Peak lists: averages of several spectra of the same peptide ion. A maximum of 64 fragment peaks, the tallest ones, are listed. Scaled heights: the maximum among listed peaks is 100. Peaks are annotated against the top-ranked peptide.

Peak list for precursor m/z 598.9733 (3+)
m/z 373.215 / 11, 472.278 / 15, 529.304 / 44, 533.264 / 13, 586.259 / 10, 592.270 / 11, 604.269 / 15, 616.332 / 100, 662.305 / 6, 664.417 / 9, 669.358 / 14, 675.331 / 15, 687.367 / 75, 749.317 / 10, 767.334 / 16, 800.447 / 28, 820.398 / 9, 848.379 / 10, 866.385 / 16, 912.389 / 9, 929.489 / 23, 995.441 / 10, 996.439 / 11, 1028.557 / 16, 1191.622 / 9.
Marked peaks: 373.215 y3 +TPR; 472.278 y4 +V; 529.304 y5 +G; 616.332 y6 +S; 687.367 y7 +A; 800.447 y8 +L; 929.489 y9 +E; 1028.557 y10 +V; 1191.622 y11 +Y; 604.269 b6; 767.334 b7 +Y; 866.385 b8 +V; 995.441 b9 +E; 669.358 y7-H2O; 586.259 b6-H2O; 749.317 b7-H2O; 848.379 b8-H2O; 996.439 b9 13C
Candidate: GMQSTVYVELASGVTPR
How sure: 99%
Alternatives: -
Modifications: none
Formula: C77H127N21O26S
Theoretical neutral mass: 1793.8982 Da
Explained intensity: 86%
Order taken from the database: G1-V6, T15-R17

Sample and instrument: Taxonomy: Zea mays. Spectra were acquired by CID fragmentation.